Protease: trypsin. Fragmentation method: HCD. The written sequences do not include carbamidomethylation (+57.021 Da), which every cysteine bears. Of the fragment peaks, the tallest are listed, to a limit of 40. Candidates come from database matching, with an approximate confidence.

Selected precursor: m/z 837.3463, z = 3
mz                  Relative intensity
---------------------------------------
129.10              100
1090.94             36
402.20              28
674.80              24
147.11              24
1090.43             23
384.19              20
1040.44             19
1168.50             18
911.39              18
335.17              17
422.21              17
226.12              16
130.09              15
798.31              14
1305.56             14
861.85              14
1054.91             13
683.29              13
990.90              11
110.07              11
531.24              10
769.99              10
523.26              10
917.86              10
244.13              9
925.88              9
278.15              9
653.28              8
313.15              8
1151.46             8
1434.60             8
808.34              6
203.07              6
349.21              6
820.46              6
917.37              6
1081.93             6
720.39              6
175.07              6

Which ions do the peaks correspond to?
y1+ +K 147.11
y2+ +M 278.15
y3+ +G 335.17
y4+ +S 422.21
y5+ +T 523.26
y6+ +C 683.29
y7+ +D 798.31
y8+ +L 911.39
y9+ +E 1040.44
y10+ +Q 1168.50
y11+ +H 1305.56
y11++ 653.28
y12+ +E 1434.60
y14++ +CQ 861.85
y15++ +Q 925.88
y17++ +EE 1054.91
y18++ +A 1090.43
y19+++ +K 769.99
y20+++ +D 808.34
b2+ +SD 203.07
b4+ +KA 402.20
b5+ +E 531.24
y1-H2O+ 129.10
y1-NH3+ 130.09
y10-NH3+ 1151.46
y15-NH3++ 917.37
y18-NH3++ 1081.93
b3-H2O+ 313.15
b4-H2O+ 384.19
a2+ 175.07
internal-DK 244.13
imm. H 110.07
y15-NH3++ iso1 917.86
y18++ iso1 1090.94

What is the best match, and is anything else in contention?
1) SDKAEEQCQEHQELDCTSGMK (confidence 99%)